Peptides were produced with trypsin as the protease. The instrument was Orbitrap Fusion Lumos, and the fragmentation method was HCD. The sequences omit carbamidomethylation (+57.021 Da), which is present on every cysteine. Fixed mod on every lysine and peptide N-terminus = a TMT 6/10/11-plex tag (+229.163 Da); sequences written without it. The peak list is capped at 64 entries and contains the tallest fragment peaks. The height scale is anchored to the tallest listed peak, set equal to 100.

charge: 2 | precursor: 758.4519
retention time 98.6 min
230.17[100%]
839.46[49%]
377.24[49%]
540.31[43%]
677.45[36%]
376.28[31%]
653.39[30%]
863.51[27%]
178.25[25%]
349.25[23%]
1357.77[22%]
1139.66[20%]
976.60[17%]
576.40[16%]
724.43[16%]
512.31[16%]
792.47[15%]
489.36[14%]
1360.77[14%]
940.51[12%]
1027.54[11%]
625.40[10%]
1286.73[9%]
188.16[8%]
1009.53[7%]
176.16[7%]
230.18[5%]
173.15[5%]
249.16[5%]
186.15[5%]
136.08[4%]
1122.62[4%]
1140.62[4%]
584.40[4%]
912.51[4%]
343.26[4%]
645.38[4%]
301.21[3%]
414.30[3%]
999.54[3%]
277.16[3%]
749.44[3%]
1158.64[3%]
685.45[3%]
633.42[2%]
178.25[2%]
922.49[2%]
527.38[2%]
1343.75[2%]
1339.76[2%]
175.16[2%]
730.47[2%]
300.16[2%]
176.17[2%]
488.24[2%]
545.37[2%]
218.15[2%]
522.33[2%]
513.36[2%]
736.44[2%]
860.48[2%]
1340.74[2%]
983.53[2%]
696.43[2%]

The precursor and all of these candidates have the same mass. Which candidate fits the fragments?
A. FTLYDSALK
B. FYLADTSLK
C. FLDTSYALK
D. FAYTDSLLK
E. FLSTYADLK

Candidate B: FYLADTSLK.

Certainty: 0.99
Fragment annotation:
136.08  Y immonium
230.17  cleaved tag
249.16  internal-YL-CO
277.16  internal-YL
300.16  internal-LAD
349.25  a1
376.28  y1
377.24  b1
489.36  y2
512.31  a2
540.31  b2
576.40  y3
625.40  a3
653.39  b3
677.45  y4
696.43  a4
724.43  b4
749.44  parent-H2O^2+
792.47  y5
839.46  b5
863.51  y6
912.51  a6
922.49  b6-H2O
940.51  b6
976.60  y7
999.54  a7
1009.53  b7-H2O
1027.54  b7
1122.62  b8-H2O
1139.66  y8
1140.62  b8